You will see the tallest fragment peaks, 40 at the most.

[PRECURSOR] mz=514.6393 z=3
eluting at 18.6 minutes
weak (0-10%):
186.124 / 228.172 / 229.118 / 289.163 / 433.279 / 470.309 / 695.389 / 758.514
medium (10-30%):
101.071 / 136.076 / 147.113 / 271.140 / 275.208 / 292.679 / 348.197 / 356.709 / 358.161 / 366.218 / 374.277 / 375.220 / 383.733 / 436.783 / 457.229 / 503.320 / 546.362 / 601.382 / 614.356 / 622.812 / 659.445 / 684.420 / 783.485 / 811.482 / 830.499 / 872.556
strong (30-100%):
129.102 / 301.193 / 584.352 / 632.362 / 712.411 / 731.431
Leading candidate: LRLSNQVVEEVKK
Conf.: very high, 99%
PTMs: none | Elemental formula: C67H120N20O21 | Calculated mass: 1540.8937 Da | Matched intensity: 74% | Bond coverage: 9 of 12 | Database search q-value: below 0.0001 | Precursor neutral mass: 1540.896 Da | Residues the ladder does not order: L1-S4
Annotation:
  101.071 immonium Q
  129.102 y1-H2O
  147.113 y1
  228.172 internal VK
  229.118 internal VE
  275.208 y2
  292.679 b5^2
  348.197 b6-NH3^2
  356.709 b6^2
  358.161 internal VEE
  366.218 y6^2
  374.277 y3
  457.229 internal VVEE
  470.309 b4
  503.320 y4
  584.352 b5
  614.356 y5-H2O
  632.362 y5
  684.420 a6
  695.389 b6-NH3
  712.411 b6
  731.431 y6
  783.485 a7
  811.482 b7
  830.499 y7
Further peaks fit a co-eluting peptide: GVNVLLGTKK, 2+, precursor 514.83. Ions: b3 271.140, y4 433.279, y5 546.362, y6 659.445, y7 758.514, y8 872.556

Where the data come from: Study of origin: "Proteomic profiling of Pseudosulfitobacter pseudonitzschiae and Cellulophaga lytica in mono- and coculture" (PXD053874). The study covers Cellulophaga lytica and Pseudosulfitobacter pseudonitzschiae. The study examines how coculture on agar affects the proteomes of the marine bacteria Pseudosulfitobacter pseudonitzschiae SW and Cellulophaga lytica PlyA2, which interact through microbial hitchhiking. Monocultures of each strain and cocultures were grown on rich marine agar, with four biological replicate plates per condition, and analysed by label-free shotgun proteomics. The sample: material: cells from agar colonies; medium: RMAR agar (1.2% agar). Proteins were subjected to digestion with trypsin. Run on Orbitrap Exploris 480, fragmented with HCD.